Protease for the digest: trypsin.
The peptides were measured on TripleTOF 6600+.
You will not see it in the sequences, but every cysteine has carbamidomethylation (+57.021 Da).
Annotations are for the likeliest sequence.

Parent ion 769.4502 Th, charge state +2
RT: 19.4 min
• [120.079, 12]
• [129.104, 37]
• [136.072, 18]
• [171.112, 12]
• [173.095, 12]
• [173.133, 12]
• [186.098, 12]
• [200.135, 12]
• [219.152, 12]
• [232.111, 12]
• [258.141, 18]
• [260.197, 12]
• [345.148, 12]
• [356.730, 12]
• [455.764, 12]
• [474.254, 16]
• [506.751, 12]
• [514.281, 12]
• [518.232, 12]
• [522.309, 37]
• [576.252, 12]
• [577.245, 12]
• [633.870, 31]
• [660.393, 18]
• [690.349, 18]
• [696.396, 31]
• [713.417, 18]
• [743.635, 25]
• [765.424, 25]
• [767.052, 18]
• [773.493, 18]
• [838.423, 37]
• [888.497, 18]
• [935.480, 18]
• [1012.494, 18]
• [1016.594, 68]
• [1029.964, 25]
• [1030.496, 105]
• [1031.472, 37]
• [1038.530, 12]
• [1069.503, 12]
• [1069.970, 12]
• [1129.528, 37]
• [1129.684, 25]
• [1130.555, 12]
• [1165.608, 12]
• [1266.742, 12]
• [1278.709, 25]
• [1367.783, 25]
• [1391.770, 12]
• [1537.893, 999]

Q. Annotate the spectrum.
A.
260.197,y_2 +LK
660.393,y_6
888.497,y_8 +DI
1016.594,y_9 +K
1129.684,y_10 +L
1266.742,y_11 +H
633.870,y_11 2+
1367.783,y_12 +T
171.112,b_2 +AV
522.309,b_5 +THL
765.424,b_7 +KD
1165.608,b_11
1278.709,b_12 +L
1391.770,b_13 +L
696.396,b_13 2+
129.104,y_1-H2O
1537.893,p

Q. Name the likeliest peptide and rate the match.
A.
* AVTHLKDIGTELLK - 99%

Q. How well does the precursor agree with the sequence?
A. Error in ppm: -1.1 (calculated m/z 769.4510).